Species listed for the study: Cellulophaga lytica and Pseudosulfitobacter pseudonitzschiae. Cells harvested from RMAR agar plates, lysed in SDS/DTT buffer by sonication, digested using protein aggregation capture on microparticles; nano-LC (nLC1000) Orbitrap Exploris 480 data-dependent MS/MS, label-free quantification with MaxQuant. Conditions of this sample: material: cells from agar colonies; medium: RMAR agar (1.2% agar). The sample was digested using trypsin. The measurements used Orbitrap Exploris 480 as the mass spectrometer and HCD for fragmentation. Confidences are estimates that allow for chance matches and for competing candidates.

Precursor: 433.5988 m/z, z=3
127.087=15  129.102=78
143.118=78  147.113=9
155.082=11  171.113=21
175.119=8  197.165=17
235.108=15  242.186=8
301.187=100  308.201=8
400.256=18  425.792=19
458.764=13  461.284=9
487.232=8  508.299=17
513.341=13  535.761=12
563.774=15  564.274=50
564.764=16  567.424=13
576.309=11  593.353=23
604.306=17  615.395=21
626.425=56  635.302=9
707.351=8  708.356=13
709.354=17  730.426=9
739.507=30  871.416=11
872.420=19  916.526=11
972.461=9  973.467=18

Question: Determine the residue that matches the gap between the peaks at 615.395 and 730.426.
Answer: Spacing 115.031 -> aspartate (D), residue mass 115.027.

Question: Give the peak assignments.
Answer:
147.113  y1 +K
615.395  y5
308.201  y5^2+
730.426  y6 +D
916.526  y8 +SV
458.764  y8^2+
508.299  y9^2+ +V
593.353  y11^2+ +GL
171.113  b2 +IG
129.102  y1-H2O
143.118  a2

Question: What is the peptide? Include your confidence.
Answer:
- IGLVSVDPSKRK (prob. 99%)
Probably mixed in: KIIIVPGK, 2+, precursor 434.31. Ions: b2 242.186, y3 301.187, y4 400.256, y5 513.341, b5 567.424, y6 626.425, y7 739.507